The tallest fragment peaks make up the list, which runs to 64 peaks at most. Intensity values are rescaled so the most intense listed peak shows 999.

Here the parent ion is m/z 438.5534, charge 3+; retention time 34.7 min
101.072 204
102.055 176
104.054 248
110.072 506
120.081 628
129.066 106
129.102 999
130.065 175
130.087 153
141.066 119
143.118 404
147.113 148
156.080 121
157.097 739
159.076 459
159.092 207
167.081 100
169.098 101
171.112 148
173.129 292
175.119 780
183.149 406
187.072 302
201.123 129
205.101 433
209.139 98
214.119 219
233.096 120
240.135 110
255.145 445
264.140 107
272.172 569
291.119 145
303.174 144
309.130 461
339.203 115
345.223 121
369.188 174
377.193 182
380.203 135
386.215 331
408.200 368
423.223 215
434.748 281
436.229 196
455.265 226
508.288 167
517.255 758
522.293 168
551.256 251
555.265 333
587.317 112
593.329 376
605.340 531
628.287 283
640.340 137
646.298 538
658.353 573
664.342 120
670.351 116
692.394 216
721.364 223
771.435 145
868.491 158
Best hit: GNHVFIEMNPR (secure)
PTMs: none | Share of listed intensity explained: 38% | Bond coverage: 8 of 10 | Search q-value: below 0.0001 | Protein's organism: Streptomyces peucetius
Annotation:
175.12 → y1
272.17 → y2
386.22 → y3
517.26 → y4
646.30 → y5
309.13 → b3
408.20 → b4
555.27 → b5
255.15 → y2-NH3
369.19 → y3-NH3
628.29 → y5-H2O
291.12 → b3-H2O
380.20 → a4
102.06 → Imm-E
104.05 → Imm-M
110.07 → Imm-H
120.08 → Imm-F

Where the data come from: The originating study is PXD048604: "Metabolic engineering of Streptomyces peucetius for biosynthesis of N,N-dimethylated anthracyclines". Organism(s): Streptomyces peucetius subsp. caesius. Digestion enzyme: trypsin. Instrument: Q Exactive HF, HCD.